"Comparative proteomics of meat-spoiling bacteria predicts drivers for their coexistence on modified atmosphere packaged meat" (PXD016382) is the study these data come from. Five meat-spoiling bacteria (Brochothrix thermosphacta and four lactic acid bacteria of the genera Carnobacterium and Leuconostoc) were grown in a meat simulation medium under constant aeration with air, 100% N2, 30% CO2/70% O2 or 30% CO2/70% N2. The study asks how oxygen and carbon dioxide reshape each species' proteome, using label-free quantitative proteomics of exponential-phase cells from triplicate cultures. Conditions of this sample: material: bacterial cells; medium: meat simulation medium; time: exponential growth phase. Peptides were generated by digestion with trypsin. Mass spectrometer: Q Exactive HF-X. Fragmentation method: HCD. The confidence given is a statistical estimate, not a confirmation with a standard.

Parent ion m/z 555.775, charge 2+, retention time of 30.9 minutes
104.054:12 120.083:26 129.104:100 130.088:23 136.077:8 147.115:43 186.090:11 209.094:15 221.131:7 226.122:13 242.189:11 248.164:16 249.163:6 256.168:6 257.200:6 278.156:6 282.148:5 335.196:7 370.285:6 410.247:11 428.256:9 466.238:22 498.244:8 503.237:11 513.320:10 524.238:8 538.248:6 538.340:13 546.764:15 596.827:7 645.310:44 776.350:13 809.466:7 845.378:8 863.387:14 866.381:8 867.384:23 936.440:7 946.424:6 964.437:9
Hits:
  MREIDMSTK, probability 0.99
Mods: none
Molecular formula: C44H79N13O16S2
Matched intensity: 58%
Bond coverage: 4 of 8
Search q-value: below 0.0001
Observed mass: 1109.535 Da
Assignments: 104.054 is imm M | 129.104 is y(1)-H2O+ | 130.088 is y(1)-NH3+ | 147.115 is y(1)+ | 248.164 is y(2)+ | 335.196 is y(3)+ | 466.238 is y(4)+ | 546.764 is precursor-H2O++ | 645.310 is b(5)+ | 776.350 is b(6)+ | 845.378 is b(7)-H2O+ | 863.387 is b(7)+ | 936.440 is a(8)+ | 946.424 is b(8)-H2O+ | 964.437 is b(8)+